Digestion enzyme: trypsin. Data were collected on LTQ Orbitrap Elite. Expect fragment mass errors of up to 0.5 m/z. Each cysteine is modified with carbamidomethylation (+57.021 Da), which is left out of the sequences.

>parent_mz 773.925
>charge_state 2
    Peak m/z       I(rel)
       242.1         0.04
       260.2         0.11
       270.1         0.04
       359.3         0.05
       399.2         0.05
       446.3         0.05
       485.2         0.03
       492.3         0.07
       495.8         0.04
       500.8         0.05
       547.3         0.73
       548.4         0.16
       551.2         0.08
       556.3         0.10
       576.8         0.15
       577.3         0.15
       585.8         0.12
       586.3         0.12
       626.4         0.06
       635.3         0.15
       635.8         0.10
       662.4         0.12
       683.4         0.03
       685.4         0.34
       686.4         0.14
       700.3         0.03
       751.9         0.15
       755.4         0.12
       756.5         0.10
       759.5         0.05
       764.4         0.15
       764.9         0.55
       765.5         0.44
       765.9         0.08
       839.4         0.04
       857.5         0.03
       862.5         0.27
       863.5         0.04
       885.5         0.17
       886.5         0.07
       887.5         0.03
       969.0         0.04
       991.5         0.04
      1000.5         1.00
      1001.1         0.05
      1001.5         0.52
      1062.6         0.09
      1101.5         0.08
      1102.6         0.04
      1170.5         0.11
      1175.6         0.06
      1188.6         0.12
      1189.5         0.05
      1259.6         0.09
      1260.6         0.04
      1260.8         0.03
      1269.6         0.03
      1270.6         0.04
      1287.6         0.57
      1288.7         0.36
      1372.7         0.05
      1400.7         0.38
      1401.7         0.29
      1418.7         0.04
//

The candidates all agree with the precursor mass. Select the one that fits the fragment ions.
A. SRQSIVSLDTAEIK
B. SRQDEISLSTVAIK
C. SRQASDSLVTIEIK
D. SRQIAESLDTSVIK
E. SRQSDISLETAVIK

Best fit: D

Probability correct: 99%
Peak identities: 242.1 = y2-H2O | 260.2 = y2 | 359.3 = y3 | 446.3 = y4 | 485.2 = b4 | 500.8 = b9++ | 547.3 = y5 | 548.4 = y5 isotope | 551.2 = b10++ | 556.3 = b5 | 662.4 = y6 | 685.4 = b6 | 686.4 = b6 isotope | 755.4 = b7-NH3 | 764.9 = p-H2O++ | 857.5 = a8 | 862.5 = y8 | 863.5 = y8 isotope | 885.5 = b8 | 886.5 = b8 isotope | 991.5 = y9 | 1000.5 = b9 | 1062.6 = y10 | 1101.5 = b10 | 1102.6 = b10 isotope | 1170.5 = b11-H2O | 1175.6 = y11 | 1188.6 = b11 | 1189.5 = b11 isotope | 1259.6 = a12 | 1269.6 = b12-H2O | 1270.6 = b12-NH3 | 1287.6 = b12 | 1288.7 = b12 isotope | 1372.7 = a13 | 1400.7 = b13 | 1401.7 = b13 isotope